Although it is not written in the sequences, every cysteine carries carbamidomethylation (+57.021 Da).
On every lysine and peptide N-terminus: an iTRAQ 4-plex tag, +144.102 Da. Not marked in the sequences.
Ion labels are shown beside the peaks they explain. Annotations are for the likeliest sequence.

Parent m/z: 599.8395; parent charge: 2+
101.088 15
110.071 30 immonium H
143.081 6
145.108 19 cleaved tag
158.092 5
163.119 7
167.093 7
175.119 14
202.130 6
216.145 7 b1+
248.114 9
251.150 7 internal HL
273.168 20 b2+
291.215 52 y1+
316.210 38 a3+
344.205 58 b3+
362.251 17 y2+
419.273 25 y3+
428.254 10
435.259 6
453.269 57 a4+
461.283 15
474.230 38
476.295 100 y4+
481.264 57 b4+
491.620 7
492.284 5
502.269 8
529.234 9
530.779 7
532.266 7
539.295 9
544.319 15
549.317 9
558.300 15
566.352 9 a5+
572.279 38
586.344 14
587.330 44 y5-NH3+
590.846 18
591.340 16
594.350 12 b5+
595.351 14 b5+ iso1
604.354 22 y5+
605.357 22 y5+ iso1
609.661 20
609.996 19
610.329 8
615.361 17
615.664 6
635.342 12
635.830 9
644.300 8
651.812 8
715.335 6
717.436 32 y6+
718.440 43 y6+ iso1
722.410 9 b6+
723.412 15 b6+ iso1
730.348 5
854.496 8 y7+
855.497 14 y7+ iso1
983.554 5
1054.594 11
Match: AGAHLQGGAK picked at isotope +1 (fairly high, 90%)
PTMs: only the fixed ones | Elemental formula: C46[13C]6H88N16[15N]2O14 | Intensity explained: 62% | Cleavages seen: 9 of 9 | Protein match: Glyceraldehyde-3-phosphate dehydrogenase (GAPDH, P04406) | Location: 108-117 | Taxon: Homo sapiens | Precursor neutral mass: 1197.664 Da (M+1 peak) | Order not fixed by the main ion series: none

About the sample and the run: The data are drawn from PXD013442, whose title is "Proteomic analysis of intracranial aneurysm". The origin of the sample is Homo sapiens. Sample details: material: brain vessel tissue; groups in itraq mix: control and three intracranial aneurysm subgroups (pooled). Proteins were cut into peptides with trypsin. MS2 spectra: HCD, acquired on LTQ Orbitrap.